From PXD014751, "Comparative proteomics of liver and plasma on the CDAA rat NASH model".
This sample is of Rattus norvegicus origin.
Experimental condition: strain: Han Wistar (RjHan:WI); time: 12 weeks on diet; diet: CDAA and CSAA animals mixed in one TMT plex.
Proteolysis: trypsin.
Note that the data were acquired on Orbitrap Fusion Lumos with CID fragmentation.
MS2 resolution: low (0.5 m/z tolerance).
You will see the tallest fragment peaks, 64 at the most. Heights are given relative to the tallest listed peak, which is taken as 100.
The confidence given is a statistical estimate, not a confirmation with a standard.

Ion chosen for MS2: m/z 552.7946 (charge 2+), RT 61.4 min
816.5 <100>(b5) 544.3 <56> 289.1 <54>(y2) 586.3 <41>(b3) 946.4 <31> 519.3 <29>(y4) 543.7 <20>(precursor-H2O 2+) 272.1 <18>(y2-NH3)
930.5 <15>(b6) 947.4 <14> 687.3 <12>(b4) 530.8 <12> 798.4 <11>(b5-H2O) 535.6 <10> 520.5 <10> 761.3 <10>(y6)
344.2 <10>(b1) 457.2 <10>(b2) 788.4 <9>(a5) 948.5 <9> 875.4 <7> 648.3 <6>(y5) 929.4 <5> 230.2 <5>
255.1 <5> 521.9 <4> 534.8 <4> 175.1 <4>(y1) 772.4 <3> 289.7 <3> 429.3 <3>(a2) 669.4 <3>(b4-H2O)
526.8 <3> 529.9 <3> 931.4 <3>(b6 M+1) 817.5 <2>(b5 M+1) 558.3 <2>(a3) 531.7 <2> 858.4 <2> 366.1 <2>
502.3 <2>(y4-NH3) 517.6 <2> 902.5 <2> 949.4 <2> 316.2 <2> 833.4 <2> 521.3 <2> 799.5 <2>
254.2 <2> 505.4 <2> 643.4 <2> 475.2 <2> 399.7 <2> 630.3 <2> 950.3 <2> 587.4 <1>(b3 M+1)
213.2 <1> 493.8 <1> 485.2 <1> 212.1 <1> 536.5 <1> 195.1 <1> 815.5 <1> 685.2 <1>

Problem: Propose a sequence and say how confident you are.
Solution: (+229.16)-NLETENR - secure, 99%